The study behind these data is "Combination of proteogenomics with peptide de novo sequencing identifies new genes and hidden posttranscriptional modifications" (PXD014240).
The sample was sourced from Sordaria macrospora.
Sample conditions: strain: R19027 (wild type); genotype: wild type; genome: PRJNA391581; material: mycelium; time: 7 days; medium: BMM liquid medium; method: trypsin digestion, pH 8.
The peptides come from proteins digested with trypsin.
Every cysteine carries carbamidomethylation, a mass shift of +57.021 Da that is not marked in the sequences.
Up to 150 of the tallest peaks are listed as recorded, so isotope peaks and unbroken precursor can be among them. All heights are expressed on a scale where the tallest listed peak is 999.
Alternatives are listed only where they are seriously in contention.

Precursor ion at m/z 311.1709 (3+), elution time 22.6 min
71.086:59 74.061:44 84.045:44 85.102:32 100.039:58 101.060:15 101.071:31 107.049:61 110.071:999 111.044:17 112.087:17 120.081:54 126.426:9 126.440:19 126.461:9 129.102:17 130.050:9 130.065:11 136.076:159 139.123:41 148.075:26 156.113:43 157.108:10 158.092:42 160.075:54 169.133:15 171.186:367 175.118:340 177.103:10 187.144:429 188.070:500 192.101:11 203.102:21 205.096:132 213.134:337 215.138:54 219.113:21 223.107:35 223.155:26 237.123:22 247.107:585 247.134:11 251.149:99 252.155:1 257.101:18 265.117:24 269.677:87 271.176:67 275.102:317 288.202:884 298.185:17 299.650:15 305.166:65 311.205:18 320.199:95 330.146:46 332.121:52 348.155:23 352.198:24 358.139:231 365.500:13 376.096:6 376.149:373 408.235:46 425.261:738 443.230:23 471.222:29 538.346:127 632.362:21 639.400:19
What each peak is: 175.118 y1 +R | 288.202 y2 +L | 425.261 y3 +H | 213.134 y3^2 | 538.346 y4 +L | 269.677 y4^2 | 320.199 y5^2 +T | 130.050 b1 +(ac)-S | 157.108 y1-H2O | 158.092 y1-NH3 | 271.176 y2-NH3 | 408.235 y3-NH3 | 275.102 b2-H2O | 376.149 b3-H2O | 265.117 a2 | 305.166 p-H2O^3 | 187.144 int(TL-CO) | 215.138 int(TL) | 223.155 int(LH-CO) | 251.149 int(LH) | 352.198 int(TLH) | 74.061 imm(T) | 110.071 imm(H) | 112.087 imm(R-NH3) | 136.076 imm(Y) | 252.155 int(LH) isotope
Interpretation: (ac)-SYTLHLR 0.99
Mods: acetylation on the N-terminus | Intensity explained: 65% | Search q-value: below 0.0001 | Order taken from the database: none